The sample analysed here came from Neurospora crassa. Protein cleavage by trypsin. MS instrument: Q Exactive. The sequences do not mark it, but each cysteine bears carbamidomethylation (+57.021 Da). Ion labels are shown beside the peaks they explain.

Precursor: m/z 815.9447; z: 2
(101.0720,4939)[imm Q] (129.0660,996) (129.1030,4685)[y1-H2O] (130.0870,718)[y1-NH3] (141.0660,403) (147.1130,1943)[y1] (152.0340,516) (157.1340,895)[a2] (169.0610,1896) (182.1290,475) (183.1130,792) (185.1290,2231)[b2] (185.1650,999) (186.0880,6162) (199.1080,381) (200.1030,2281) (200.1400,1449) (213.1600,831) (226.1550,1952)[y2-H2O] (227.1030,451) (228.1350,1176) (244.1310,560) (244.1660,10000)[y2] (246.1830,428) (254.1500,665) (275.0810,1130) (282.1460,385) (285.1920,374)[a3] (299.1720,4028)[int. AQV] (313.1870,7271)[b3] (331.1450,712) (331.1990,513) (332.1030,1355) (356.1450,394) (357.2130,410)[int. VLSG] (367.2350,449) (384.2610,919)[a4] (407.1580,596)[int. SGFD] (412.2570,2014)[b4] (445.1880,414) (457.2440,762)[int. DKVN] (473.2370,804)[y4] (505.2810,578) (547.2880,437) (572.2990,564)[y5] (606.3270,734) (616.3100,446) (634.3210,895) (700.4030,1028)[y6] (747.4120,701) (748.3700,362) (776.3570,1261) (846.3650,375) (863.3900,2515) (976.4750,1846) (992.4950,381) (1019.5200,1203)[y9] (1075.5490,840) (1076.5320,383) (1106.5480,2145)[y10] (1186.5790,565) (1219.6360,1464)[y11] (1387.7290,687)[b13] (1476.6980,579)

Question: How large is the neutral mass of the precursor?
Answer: It is 1629.875 Da, since (m/z − 1.00728) × 2 gives that value.

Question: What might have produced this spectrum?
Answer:
1. IAQVLSGFDKVNDPK (confident)

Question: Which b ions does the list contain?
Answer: b2, b3, b4 and b13.

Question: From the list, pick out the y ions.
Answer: y1, y2, y4, y5, y6, y9, y10 and y11.

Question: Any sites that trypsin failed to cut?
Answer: Yes, 1; the enzyme did not cut after K10.